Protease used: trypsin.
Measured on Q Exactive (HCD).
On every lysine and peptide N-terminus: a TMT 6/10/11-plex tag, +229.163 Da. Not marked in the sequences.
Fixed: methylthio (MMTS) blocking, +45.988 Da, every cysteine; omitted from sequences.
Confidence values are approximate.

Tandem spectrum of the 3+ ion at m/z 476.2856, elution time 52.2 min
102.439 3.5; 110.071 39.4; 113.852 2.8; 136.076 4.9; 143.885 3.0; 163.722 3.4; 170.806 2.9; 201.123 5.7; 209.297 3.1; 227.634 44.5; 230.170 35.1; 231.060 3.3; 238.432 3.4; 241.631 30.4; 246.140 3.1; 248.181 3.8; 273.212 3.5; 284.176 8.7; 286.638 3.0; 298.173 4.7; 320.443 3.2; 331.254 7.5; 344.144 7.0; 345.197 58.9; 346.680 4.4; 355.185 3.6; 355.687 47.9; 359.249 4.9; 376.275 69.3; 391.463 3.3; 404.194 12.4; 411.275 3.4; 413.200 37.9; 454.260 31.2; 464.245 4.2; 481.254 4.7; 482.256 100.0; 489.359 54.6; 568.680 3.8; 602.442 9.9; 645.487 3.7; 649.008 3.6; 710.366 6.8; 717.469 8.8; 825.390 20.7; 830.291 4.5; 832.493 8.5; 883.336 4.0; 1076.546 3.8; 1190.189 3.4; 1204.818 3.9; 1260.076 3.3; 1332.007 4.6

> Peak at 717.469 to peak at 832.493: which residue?
Gap of 115.024 observed, consistent with residue mass 115.027 for aspartate (D).

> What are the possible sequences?
DHIDDIIK
Assignment confidence: 90%

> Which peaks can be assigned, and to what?
110.071  immonium H
230.170  intact tag
231.060  int(DD)
241.631  b2(2+)
298.173  b3(2+)
344.144  int(IDD)
345.197  b1
346.680  b4-18(2+)
355.687  b4(2+)
359.249  y1-17
376.275  y1
404.194  b5-18(2+)
413.200  b5(2+)
454.260  a2
464.245  b2-18
482.256  b2
489.359  y2
602.442  y3
710.366  b4
717.469  y4
825.390  b5
832.493  y5

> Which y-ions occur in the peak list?
y1, y2, y3, y4 and y5.

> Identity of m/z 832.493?
The signal at m/z 832.493 is annotated y5: the last 5 residues (DDIIK), charge 1+.

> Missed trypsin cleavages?
There are none.